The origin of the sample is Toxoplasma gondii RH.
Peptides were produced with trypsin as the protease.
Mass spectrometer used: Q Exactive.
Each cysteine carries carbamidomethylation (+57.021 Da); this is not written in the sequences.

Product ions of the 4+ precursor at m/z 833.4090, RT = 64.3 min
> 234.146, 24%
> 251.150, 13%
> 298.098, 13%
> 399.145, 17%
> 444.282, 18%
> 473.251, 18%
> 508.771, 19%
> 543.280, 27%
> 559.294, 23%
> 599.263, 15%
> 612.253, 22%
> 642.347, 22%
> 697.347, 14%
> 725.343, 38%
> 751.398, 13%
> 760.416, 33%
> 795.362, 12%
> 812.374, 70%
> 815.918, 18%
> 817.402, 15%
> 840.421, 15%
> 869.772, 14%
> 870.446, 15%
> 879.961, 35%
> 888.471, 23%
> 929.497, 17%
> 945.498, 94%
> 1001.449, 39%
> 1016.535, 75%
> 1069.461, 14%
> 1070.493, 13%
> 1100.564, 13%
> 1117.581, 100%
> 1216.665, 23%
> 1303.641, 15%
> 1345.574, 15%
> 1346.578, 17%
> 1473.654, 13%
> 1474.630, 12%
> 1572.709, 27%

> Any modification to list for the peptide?
The answer is no.

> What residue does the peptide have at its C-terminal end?
K (lysine).

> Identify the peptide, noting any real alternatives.
  NVTCHLSPCFEQVKEGDIVTAGQCRPLSK (confident, 99%)

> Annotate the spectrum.
y2	234.146
int(HL)	251.150
int(CH)	298.098
int(TCH)	399.145
y4	444.282
y8^2	473.251
y9^2	508.771
y10^2	559.294
b5	612.253
a6	697.347
b6	725.343
y14^2	751.398
y6	760.416
b7	812.374
y15^2	815.918
y22^3	840.421
y16^2	879.961
y7	888.471
y17^2	929.497
y8	945.498
b17^2	1001.449
y9	1016.535
b9	1069.461
y10-NH3	1100.564
y10	1117.581
y23^2	1303.641
b11	1345.574
b11 iso1	1346.578
b13	1572.709